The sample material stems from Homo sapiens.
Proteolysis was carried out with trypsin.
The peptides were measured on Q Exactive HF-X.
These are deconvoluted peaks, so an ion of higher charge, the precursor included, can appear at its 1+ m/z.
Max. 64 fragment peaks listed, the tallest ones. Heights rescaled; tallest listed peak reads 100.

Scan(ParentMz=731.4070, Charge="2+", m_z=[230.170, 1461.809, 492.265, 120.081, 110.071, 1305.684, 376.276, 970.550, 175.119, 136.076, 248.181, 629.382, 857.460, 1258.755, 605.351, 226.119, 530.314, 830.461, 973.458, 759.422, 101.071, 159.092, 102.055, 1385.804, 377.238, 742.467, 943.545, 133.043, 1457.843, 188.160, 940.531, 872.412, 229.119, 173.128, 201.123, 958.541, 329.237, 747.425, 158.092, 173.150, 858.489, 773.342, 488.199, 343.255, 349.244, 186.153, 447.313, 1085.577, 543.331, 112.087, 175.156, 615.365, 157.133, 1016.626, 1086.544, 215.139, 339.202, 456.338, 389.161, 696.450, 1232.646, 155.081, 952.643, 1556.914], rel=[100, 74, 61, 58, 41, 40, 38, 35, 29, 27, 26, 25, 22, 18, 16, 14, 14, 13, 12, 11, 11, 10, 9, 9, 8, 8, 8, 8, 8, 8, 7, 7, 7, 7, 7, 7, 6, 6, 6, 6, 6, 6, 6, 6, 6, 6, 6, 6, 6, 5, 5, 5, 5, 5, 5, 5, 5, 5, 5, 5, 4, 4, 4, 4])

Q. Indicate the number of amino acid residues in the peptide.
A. Number of residues: 11.

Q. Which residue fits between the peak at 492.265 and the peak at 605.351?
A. Difference 113.086, in line with leucine or isoleucine (L/I) (residue mass 113.084).

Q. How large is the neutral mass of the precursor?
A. 1460.799 Da, calculated as (m/z − 1.00728) × 2.

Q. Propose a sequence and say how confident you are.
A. (+229.16)-FDLPGALLC(+57.02)AR, very high, 99%

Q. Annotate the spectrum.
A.
* 175.12 = y1
* 857.46 = y8
* 970.55 = y9
* 1085.58 = y10
* 377.24 = b1
* 492.27 = b2
* 605.35 = b3
* 759.42 = b5
* 830.46 = b6
* 943.55 = b7
* 158.09 = y1-NH3
* 389.16 = y3-NH3
* 349.24 = a1
* 1461.81 = p
* 226.12 = internal PGA
* 339.20 = internal LPGA
* 112.09 = Imm-R-NH3
* 120.08 = Imm-F
* 133.04 = Imm-C(cam)
* 230.17 = whole tag